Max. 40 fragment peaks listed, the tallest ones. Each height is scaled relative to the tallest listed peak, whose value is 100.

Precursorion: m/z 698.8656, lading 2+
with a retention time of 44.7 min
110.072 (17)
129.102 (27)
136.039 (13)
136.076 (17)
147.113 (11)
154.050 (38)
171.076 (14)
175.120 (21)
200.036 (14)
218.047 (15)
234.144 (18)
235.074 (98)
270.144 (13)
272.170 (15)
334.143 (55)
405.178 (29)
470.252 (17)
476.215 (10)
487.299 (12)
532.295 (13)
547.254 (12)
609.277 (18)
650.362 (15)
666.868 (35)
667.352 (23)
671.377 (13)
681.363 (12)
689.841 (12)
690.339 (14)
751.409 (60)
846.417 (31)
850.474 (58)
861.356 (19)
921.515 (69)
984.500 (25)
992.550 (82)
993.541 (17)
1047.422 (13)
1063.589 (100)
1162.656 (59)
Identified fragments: 175.120 (y1), 272.170 (y2), 487.299 (y4), 650.362 (y5), 751.409 (y6), 850.474 (y7), 921.515 (y8), 992.550 (y9), 1063.589 (y10), 532.295 (y10++), 1162.656 (y11), 235.074 (b2), 334.143 (b3), 405.178 (b4), 476.215 (b5), 547.254 (b6), 171.076 (b2-CH4SO), 270.144 (b3-CH4SO), 666.868 (parent-CH4SO++), 136.076 (imm. Y)
Top hit: SM[Oxidation]VAAAVTYSKPR
Chance of being right: 99%
Modifications: oxidation on M2
Mass error: -1.0 ppm
Intensity explained: 68%
Cleavages seen: 10 of 12
Source protein: ATP synthase F(0) complex subunit g, mitochondrial (Atp5mg, Q9CPQ8)
Neutral mass: 1395.717 Da
Peptide ends: one end was not made by the enzyme

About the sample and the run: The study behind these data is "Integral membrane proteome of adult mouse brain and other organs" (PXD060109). Species of origin: Mus musculus. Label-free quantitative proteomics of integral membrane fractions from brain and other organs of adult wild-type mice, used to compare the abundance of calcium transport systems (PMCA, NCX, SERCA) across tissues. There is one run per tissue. Sample details: genotype: wild type; material: heart; extract: integral membrane fraction (carbonate-extracted); time: adult. The protease used was trypsin.